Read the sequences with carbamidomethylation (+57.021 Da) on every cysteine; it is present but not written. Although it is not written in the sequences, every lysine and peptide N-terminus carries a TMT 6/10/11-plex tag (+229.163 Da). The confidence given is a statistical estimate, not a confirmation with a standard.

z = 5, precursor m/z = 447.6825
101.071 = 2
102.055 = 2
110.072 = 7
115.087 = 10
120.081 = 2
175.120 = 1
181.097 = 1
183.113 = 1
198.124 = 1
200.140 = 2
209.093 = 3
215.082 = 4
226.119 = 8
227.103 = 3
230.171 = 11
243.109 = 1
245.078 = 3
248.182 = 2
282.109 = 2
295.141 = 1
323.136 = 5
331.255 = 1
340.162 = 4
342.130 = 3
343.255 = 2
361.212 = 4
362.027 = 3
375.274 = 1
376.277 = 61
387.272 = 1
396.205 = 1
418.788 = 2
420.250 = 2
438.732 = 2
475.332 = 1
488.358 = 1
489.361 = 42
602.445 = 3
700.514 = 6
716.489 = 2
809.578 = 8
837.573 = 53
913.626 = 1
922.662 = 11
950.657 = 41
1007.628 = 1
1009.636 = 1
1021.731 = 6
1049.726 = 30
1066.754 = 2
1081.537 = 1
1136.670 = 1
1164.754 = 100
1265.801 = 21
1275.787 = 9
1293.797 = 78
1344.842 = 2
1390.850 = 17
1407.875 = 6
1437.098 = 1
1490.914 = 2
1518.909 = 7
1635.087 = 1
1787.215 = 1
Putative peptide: LKHLVDEPQNLIK - 99%
Modifications: only the fixed ones
Molecular formula: C94[13C]12H179N22[15N]3O26
Theoretical neutral mass: 2233.3767 Da
Precursor error: -0.2 ppm
Explained intensity: 88%
Backbone bonds with an ion: 12 of 12
Neutral mass: 2233.376 Da
Marked peaks: 376.277 y1 +K | 489.361 y2 +I | 602.445 y3 +L | 716.489 y4 +N | 343.255 b1 +L | 700.514 b2 +K | 837.573 b3 +H | 950.657 b4 +L | 1049.726 b5 +V | 1164.754 b6 +D | 1293.797 b7 +E | 1390.850 b8 +P | 1518.909 b9 +Q | 1275.787 b7-18 | 809.578 a3 | 922.662 a4 | 1021.731 a5 | 1265.801 a7 | 1490.914 a9 | 198.124 int(PQ-28) | 209.093 int(EP-18) | 226.119 int(PQ) | 227.103 int(EP) | 243.109 int(QN) | 245.078 int(DE) | 340.162 int(PQN) | 342.130 int(DEP) | 101.071 Imm-Q | 102.055 Imm-E | 110.072 Imm-H | 230.171 cleaved tag

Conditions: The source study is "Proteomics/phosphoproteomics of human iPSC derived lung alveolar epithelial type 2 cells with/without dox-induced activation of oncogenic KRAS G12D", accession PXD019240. Sample source (organism): Homo sapiens. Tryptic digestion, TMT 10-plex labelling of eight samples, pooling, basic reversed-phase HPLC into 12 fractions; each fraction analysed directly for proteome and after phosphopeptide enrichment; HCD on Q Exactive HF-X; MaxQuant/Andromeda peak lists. Experimental condition: strain: iPSC line with NKX2-1 GFP and SFTPC tdTomato reporters; material: iPSC-derived alveolar epithelial type 2 cells; genotype: doxycycline-inducible KRAS G12D in AAVS1; extract: whole proteome; tmt mix: doxycycline vs vehicle. Digested with trypsin. The mass spectrometer was Q Exactive HF-X. These are deconvoluted peaks, so an ion of higher charge, the precursor included, can appear at its 1+ m/z.